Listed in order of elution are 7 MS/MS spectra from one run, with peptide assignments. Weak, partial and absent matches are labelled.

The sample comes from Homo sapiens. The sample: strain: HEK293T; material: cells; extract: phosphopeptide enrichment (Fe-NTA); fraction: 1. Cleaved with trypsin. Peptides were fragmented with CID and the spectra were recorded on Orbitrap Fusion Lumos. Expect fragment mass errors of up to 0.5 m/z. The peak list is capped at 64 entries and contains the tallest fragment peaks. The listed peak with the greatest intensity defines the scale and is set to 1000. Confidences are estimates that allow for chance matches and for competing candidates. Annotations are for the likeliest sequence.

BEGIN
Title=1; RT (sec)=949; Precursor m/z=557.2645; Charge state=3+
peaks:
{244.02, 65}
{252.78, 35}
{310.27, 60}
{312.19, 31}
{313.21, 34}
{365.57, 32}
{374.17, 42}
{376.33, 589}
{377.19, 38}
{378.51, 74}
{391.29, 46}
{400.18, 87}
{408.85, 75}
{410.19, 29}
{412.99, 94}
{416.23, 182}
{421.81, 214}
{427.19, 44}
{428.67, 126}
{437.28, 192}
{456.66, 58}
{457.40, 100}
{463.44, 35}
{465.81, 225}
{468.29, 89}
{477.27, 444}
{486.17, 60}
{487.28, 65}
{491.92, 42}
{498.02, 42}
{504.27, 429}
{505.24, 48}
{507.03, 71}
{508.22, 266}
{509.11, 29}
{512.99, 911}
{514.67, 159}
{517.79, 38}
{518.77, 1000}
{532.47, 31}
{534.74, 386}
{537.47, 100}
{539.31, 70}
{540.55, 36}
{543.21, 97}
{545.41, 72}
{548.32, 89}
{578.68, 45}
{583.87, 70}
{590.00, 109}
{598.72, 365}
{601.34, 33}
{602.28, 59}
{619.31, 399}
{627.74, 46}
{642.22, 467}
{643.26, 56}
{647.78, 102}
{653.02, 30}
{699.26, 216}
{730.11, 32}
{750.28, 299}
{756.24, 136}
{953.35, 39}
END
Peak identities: {"376.33": "y1 +K[TMT6plex]", "504.27": "y2 +Q", "619.31": "y3 +D", "514.67": "y7++", "627.74": "y9++ +PE", "416.23": "b2 +[TMT6plex]-GE", "512.99": "b3 +P", "642.22": "b4 +E", "699.26": "b5 +G", "756.24": "b6 +G", "647.78": "b10++", "487.28": "y2-NH3", "601.34": "y3-H2O", "602.28": "y3-NH3", "408.85": "y5-H3PO4++", "437.28": "y6-H3PO4++", "465.81": "y7-H3PO4++", "578.68": "y9-H3PO4++", "412.99": "b7-H3PO4++", "534.74": "b9-H3PO4++", "598.72": "b10-H3PO4++", "477.27": "b8-H3PO4++ or y6-H2O++", "377.19": "y1 13C", "505.24": "y2 13C"}
Peptide matches: {"[TMT6plex]-GEPEGGS[Phospho]QDQK[TMT6plex]": "secure, 99%"}
Elemental formula: C60[13C]8H111N16[15N]2O28P | Calculated mass: 1668.7762 Da | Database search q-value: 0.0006 | Order not shown by the fragments: G1-E2, S7-Q8

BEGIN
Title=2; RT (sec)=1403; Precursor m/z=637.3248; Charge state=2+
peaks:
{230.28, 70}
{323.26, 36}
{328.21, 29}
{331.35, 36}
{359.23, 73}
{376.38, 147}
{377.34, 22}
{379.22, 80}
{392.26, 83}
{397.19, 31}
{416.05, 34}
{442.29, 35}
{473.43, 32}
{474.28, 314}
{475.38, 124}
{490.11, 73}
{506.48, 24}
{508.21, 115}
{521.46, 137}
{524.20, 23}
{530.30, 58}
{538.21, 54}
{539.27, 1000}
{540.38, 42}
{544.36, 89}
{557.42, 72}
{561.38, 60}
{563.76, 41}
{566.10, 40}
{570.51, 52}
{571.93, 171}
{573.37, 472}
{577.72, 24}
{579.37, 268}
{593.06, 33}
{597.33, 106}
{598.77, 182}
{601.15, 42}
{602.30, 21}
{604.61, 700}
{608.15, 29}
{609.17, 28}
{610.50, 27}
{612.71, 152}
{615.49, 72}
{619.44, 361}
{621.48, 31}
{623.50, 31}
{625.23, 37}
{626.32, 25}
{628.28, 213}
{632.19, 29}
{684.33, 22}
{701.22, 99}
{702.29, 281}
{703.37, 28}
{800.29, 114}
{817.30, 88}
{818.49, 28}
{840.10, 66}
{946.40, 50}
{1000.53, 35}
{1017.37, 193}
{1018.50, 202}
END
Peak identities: {"376.38": "y1 +K[TMT6plex]", "474.28": "b2 +[TMT6plex]-ED", "561.38": "b3 +S", "544.36": "y3-H3PO4", "615.49": "y4-H3PO4", "702.29": "y5-H3PO4", "817.30": "y6-H3PO4", "701.22": "b5-H3PO4", "331.35": "a1", "800.29": "y5 or b6-H3PO4", "628.28": "precursor-H2O++", "377.34": "y1 13C", "703.37": "y5-H3PO4 13C", "818.49": "y6-H3PO4 13C"}
Peptide matches: {"[TMT6plex]-EDSAS[Phospho]VK[TMT6plex]": "secure, 99%"}
Elemental formula: C45[13C]8H91N10[15N]2O21P | Calculated mass: 1272.6368 Da | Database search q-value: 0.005 | Order not shown by the fragments: E1-D2, A4-V6

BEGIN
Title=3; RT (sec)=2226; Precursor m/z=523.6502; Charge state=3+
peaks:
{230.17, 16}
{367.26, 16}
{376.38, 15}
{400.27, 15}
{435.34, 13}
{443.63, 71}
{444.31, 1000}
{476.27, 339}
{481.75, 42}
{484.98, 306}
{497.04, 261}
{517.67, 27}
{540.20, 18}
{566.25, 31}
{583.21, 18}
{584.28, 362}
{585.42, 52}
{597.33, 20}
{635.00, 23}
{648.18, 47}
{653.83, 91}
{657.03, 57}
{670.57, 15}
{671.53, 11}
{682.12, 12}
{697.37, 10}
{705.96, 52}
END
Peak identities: {"444.31": "y4++", "635.00": "y7++ +VTT[Phospho]", "597.33": "b7++", "584.28": "b4-H3PO4", "517.67": "precursor-H2O+++"}
Peptide matches: {"[TMT6plex]-AVTT[Phospho]PGK[TMT6plex]K[TMT6plex]": "favoured, 75%", "[TMT6plex]-AVT[Phospho]TPGK[TMT6plex]K[TMT6plex]": "outside chance, 25%"}
Same sequence; the site is what is uncertain.

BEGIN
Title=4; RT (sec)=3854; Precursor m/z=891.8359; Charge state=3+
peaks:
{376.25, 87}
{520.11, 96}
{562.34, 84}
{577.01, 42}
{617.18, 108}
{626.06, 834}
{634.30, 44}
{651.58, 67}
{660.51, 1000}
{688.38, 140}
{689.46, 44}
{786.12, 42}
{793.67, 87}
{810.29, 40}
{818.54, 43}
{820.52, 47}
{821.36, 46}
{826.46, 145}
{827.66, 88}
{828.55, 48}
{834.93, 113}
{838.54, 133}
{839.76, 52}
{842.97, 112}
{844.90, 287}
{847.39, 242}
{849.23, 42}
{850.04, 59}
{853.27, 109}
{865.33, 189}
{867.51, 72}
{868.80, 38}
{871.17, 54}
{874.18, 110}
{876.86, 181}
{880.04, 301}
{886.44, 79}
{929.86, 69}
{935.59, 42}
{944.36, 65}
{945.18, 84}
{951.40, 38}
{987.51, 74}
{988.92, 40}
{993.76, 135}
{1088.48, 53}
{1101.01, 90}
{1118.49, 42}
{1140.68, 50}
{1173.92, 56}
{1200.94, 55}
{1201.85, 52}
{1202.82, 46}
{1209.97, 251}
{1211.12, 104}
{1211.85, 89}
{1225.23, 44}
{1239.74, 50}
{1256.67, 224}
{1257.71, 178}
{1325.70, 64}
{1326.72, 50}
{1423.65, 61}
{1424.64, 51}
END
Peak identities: {"376.25": "y1 +K[TMT6plex]", "562.34": "y3 +SV", "886.44": "y6 +PNI", "987.51": "y7 +T", "1088.48": "y8 +T", "1256.67": "y10 +PA", "1423.65": "y11 +S[Phospho]", "818.54": "y13++ +PD", "945.18": "y15++ +PR", "993.76": "y16++ +P", "688.38": "b2 +[TMT6plex]-TK[TMT6plex]", "520.11": "b5++ +PPR", "626.06": "b7++ +PD", "793.67": "b10++ +S[Phospho]PA", "1239.74": "y10-NH3", "1325.70": "y11-H3PO4", "847.39": "y14-H3PO4++", "834.93": "b11-H2O++", "951.40": "b14-H3PO4++", "1101.01": "b17-H3PO4++", "660.51": "a2 or b8-H3PO4++", "689.46": "b2 13C", "1257.71": "y10 13C", "1326.72": "y11-H3PO4 13C", "1424.64": "y11 13C"}
Peptide matches: {"[TMT6plex]-TK[TMT6plex]PPRPDS[Phospho]PATTPNISVK[TMT6plex]": "secure, 98%"}
Elemental formula: C107[13C]12H201N27[15N]3O36P | Calculated mass: 2672.4871 Da | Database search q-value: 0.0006 | Order not shown by the fragments: T1-K2, P4-R5, P6-D7, P9-A10, P13-I15, S16-V17

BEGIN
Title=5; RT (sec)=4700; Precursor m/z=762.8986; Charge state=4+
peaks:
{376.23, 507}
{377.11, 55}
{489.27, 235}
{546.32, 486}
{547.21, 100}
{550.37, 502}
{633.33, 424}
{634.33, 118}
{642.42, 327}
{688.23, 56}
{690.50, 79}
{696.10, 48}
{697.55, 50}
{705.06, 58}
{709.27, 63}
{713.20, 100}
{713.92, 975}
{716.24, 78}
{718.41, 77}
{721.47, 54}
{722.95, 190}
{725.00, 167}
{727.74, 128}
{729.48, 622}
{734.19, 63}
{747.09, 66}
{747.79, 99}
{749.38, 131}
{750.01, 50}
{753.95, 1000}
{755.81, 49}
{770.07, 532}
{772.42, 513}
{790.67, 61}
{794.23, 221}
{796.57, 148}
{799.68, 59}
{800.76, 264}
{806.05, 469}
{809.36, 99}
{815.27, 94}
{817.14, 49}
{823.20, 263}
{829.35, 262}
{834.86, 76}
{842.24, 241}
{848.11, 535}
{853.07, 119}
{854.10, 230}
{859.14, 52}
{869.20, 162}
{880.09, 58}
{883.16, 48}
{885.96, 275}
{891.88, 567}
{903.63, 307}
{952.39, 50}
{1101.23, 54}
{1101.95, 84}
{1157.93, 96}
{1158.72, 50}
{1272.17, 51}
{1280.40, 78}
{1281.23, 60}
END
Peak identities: {"376.23": "y1 +K[TMT6plex]", "489.27": "y2 +L", "546.32": "y3 +G", "633.33": "y4 +S", "688.23": "b5", "550.37": "b9++", "642.42": "b11++ +PS", "770.07": "b14++ +PGT", "869.20": "b16++ +PT", "1101.95": "b20++", "1157.93": "b21++ +L", "809.36": "b15-H2O++", "903.63": "b17-H3PO4++", "377.11": "y1 13C", "547.21": "y3 13C", "634.33": "y4 13C"}
Peptide matches: {"[TMT6plex]-NTGVSPASRPSPGTPTS[Phospho]PSNLTSGLK[TMT6plex]": "favoured, 80%", "[TMT6plex]-NTGVSPASRPSPGTPTSPS[Phospho]NLTSGLK[TMT6plex]": "outside chance, 5%"}
Same sequence; the site is what is uncertain.

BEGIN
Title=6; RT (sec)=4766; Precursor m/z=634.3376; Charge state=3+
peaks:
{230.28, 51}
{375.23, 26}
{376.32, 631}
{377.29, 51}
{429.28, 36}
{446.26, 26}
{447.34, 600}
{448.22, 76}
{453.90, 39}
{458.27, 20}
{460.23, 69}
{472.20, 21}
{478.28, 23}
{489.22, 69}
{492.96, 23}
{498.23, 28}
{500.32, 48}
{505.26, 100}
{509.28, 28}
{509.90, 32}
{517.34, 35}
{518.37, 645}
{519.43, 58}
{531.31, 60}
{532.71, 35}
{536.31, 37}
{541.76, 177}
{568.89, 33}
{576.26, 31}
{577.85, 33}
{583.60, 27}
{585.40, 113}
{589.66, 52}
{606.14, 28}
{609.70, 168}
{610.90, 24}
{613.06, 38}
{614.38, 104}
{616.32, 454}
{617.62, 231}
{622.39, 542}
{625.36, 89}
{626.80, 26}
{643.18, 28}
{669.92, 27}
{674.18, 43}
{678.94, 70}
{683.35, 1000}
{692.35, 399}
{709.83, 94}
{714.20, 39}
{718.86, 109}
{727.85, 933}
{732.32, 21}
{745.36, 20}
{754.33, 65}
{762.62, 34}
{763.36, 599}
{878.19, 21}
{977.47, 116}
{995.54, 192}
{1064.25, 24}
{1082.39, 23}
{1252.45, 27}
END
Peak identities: {"376.32": "y1 +K[TMT6plex]", "447.34": "y2 +A", "518.37": "y3 +A", "453.90": "y7++", "458.27": "b2 +[TMT6plex]-LD", "625.36": "b3 +S[Phospho]", "995.54": "b7", "498.23": "b7++", "541.76": "b8++ +S", "585.40": "b9++ +S", "692.35": "b11++ +TL", "727.85": "b12++ +A", "763.36": "b13++ +A", "614.38": "b4-H3PO4", "977.47": "b7-H2O", "489.22": "b7-H2O++", "492.96": "b8-H3PO4++", "536.31": "b9-H3PO4++", "576.26": "b9-H2O++", "626.80": "b10-H2O++", "683.35": "b11-H2O++", "678.94": "b12-H3PO4++", "718.86": "b12-H2O++", "377.29": "y1 13C", "448.22": "y2 13C", "519.43": "y3 13C"}
Peptide matches: {"[TMT6plex]-LDS[Phospho]SPSVSSTLAAK[TMT6plex]": "uncertain, 60%", "[TMT6plex]-LDSS[Phospho]PSVSSTLAAK[TMT6plex]": "outside chance, 35%"}
Same sequence; the site is what is uncertain.

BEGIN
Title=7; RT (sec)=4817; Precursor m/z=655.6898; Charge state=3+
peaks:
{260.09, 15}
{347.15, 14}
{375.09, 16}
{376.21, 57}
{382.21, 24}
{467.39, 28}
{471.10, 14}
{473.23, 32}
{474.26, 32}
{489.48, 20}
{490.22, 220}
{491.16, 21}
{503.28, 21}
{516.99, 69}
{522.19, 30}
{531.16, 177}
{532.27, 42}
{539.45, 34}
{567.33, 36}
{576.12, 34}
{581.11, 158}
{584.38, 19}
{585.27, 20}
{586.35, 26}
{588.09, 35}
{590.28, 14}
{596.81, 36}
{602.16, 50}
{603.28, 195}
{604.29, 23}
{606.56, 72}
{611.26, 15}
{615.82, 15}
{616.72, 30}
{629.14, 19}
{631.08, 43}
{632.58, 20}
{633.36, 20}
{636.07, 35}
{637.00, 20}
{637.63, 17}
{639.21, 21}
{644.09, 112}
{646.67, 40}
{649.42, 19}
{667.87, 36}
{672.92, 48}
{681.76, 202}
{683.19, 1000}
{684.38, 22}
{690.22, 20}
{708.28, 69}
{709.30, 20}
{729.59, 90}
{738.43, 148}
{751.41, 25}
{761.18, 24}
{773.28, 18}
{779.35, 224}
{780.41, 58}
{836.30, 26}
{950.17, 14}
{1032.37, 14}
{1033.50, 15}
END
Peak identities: {"376.21": "y1 +K[TMT6plex]", "490.22": "y2 +N", "603.28": "y3 +L", "708.28": "b4", "779.35": "b5 +A", "836.30": "b6 +G", "596.81": "b9++ +NQN", "681.76": "b11++ +GL", "473.23": "y2-NH3", "586.35": "y3-NH3", "729.59": "b12-H2O++", "531.16": "b8-H2O++ or b8-NH3++", "738.43": "b12++ or b6-H3PO4", "491.16": "y2 13C", "604.29": "y3 13C", "709.30": "b4 13C", "780.41": "b5 13C"}
Peptide matches: {"[TMT6plex]-IS[Phospho]PTAGNQNGLLNK[TMT6plex]": "probable, 95%"}
Elemental formula: C76[13C]8H144N21[15N]2O28P | Calculated mass: 1964.0498 Da | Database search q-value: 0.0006 | Order not shown by the fragments: I1-T4, N7-N9, G10-L11